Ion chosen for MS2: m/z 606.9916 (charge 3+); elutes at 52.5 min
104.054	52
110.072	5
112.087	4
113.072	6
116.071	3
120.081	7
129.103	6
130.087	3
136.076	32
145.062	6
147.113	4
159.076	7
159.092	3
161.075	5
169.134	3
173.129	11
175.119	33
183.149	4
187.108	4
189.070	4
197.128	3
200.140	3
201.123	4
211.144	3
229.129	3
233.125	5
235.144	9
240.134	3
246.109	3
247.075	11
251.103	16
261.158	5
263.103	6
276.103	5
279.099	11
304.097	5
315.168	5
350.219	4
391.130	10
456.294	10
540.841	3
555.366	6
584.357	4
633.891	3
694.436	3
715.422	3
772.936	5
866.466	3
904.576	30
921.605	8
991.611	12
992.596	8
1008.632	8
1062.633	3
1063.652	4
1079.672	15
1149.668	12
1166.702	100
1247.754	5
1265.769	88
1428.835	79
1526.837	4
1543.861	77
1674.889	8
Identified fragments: 104.05 (imm. M); 112.09 (imm. R-NH3); 136.08 (imm. Y); 145.06 (b2); 159.08 (int SA); 161.08 (int GM-CO); 169.13 (int VP-CO); 175.12 (y1); 183.15 (int PL-CO); 187.11 (int VS); 189.07 (int GM); 197.13 (int VP); 211.14 (int PL); 229.13 (y2-NH3); 246.11 (int SAS); 247.08 (int MD); 251.10 (int DY-CO); 276.10 (b3); 279.10 (int DY); 304.10 (int GMD); 391.13 (b4); 456.29 (y4); 555.37 (y5); 694.44 (y6-NH3); 866.47 (y16++); 904.58 (y8-NH3); 921.61 (y8); 991.61 (y9-NH3); 1008.63 (y9); 1062.63 (y10-NH3); 1079.67 (y10); 1149.67 (y11-NH3); 1166.70 (y11); 1247.75 (y12-H2O); 1265.77 (y12); 1428.84 (y13); 1526.84 (y14-NH3); 1543.86 (y14); 1674.89 (y15)
Possible identities:
- SGMDYVSASPLRVPIAR | 0.98
Monoisotopic mass: 1817.9458 Da; Precursor error: +3.9 ppm; Intensity explained: 85%; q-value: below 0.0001; Source protein: Pyruvate, phosphate dikinase (ppdK, A0A0B7GVS2); Location: 867-883; Measured neutral mass: 1817.953 Da; Order not shown by the fragments: P10-R12, P14-A16

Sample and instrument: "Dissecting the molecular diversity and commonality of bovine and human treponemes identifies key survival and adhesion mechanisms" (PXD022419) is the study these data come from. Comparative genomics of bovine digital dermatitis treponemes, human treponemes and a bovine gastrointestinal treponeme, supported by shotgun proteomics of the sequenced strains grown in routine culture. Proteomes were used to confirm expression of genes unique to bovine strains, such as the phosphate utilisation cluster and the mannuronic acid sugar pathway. Digested with trypsin. The instrument used was Q Exactive.